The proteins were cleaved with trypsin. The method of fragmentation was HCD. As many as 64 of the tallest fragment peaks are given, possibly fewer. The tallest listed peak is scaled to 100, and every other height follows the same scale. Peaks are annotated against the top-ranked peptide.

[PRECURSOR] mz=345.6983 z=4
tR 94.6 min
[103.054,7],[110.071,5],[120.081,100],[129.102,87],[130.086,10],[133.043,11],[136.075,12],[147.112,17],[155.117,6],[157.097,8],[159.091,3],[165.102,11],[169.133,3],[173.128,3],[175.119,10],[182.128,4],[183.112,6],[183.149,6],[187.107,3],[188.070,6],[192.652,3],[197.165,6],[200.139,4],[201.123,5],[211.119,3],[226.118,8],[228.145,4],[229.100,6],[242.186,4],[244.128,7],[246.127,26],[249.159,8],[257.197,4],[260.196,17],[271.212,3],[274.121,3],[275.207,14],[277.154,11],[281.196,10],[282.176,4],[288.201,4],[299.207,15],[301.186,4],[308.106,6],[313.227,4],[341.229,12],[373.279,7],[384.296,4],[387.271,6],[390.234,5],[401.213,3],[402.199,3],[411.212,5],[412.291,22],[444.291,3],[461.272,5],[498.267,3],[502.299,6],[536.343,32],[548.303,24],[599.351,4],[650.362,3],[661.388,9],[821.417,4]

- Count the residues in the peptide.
  Residue count: 12.

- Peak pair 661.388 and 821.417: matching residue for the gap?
  For a gap of 160.029, the match is cysteine (C) with carbamidomethylation, with residue mass 160.031.

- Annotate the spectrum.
  * 147.112 = y(1)
* 275.207 = y(2)
* 390.234 = y(3)
* 461.272 = y(4)
* 548.303 = y(5)
* 661.388 = y(6)
* 821.417 = y(7)
* 411.212 = y(7) 2+
* 200.139 = b(2)
* 299.207 = b(3)
* 412.291 = b(4)
* 129.102 = y(1)-H2O
* 130.086 = y(1)-NH3
* 257.197 = y(2)-H2O
* 187.107 = y(3)-NH3 2+
* 182.128 = b(2)-H2O
* 183.112 = b(2)-NH3
* 281.196 = b(3)-H2O
* 271.212 = a(3)
* 384.296 = a(4)
* 173.128 = int. LS-CO
* 201.123 = int. LS
* 244.128 = int. DK
* 246.127 = int. C(+57.02)L-CO
* 274.121 = int. C(+57.02)L
* 308.106 = int. FC(+57.02)
* 402.199 = int. SADK
* 120.081 = Imm-F
* 133.043 = Imm-C(cam)

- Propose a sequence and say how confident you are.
  KAVIFC(+57.02)LSADKK
How sure: 0.99

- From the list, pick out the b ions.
  b2, b3 and b4.

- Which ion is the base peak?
  Ion Imm-F is the peak at m/z 120.081: the immonium ion of phenylalanine.

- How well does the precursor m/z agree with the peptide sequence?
  The error is -0.1 ppm, given a calculated m/z of 345.6983.